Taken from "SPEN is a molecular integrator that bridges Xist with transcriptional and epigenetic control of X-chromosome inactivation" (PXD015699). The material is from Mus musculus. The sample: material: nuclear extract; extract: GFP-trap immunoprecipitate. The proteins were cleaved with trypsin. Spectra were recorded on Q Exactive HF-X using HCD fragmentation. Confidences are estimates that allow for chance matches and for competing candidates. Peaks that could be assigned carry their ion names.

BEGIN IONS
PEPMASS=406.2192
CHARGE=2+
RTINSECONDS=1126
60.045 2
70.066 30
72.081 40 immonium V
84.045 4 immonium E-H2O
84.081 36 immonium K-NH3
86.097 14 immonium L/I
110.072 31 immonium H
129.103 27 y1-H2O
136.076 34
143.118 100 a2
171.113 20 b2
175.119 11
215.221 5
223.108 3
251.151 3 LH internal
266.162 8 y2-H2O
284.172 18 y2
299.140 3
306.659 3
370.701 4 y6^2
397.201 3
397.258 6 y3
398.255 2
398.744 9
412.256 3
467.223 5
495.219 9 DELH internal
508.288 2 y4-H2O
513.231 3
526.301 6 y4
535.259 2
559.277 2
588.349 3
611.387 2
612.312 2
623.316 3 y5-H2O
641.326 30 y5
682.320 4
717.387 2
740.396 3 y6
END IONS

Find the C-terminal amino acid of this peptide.
Lysine [K].

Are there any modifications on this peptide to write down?
None.

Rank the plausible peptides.
AVDELHK (confident, 99%)

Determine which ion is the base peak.
That's a2 at m/z 143.118, in other words the first 2 residues (AV), charge 1+, minus CO.